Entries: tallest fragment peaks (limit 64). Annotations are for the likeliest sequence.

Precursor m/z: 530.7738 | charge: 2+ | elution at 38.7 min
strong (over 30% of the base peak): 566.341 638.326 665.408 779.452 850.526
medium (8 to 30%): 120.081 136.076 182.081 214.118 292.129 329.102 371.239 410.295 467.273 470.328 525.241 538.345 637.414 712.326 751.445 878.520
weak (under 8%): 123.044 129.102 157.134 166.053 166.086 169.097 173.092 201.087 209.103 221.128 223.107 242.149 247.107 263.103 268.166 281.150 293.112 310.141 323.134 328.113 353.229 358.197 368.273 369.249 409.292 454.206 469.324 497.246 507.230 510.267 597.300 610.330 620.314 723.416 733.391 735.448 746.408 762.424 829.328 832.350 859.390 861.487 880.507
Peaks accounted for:
182.081	y1 +Y
310.141	y2 +Q
209.103	b2 +HA
454.206	b5 +SAS
525.241	b6 +A
638.326	b7 +I
292.129	y2-H2O
293.112	y2-NH3
507.230	b6-H2O
620.314	b7-H2O
497.246	a6
610.330	a7
136.076	Y immonium
Candidate: HASASAIIQY (highly likely)
PTMs: none
Precursor mass error: -1.8 ppm
Intensity explained: 23%
Cleavages seen: 6 of 9
Residues whose order the peaks leave open: H1-A2, S3-S5
Further peaks fit a co-eluting peptide: RPVNVVNVY/2 at m/z 530.30, with y2 281.150, b3 353.229, b4 467.273, b5 566.341, b6 665.408, b7 779.452, b8 878.520

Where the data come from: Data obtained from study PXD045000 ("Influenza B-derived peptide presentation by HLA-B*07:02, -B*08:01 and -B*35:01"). The sample was sourced from Homo sapiens. Experimental condition: strain: C1R.B*35:01; material: B-lymphoblastoid cells; genotype: transfected with HLA-B*35:01; treatment: uninfected; extract: HLA class I peptides immunopurified with W6/32 antibody; fraction: pool 5. Which protease was used? None; the peptides were measured undigested. Spectra from Q Exactive.